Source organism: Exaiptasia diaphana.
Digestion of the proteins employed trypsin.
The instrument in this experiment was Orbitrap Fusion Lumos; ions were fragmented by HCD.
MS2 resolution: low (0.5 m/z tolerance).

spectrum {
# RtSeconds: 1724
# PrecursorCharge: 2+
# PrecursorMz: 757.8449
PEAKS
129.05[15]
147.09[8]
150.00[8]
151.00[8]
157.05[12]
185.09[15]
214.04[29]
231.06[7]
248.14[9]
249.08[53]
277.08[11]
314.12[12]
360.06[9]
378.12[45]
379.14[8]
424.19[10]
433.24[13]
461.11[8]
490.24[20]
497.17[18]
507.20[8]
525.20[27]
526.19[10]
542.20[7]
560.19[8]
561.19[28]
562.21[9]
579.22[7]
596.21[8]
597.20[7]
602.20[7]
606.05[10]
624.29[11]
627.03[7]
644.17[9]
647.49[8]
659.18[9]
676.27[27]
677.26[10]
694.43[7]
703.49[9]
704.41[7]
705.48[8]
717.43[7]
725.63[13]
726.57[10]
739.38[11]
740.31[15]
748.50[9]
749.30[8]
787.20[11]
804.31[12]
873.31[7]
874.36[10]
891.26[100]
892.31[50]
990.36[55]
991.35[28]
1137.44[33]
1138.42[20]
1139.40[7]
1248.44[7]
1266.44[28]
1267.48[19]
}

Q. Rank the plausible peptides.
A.
* TM(+15.99)EFVSQDAGGQTK (prob. 99%)

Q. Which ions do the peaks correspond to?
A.
ion	m/z
y1	147.09
y2	248.14
y4	433.24
y5	490.24
y6	561.19
y7	676.27
y8	804.31
y9	891.26
y10	990.36
y11	1137.44
y12	1266.44
b2	249.08
b3	378.12
b4	525.20
b5	624.29
b11	1139.40
y1-18	129.05
y9-18	873.31
y9-17	874.36
y11-18^2+	560.19
y12-18	1248.44
b3-18	360.06
b4-18	507.20
a4	497.17
a5	596.21
b3 isotope	379.14
b4 isotope	526.19
y6 isotope	562.21
y7 isotope	677.26
y9 isotope	892.31
y10 isotope	991.35
y11 isotope	1138.42

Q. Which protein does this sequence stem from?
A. Uncharacterized protein (A0A913WT82), residues 50 to 63.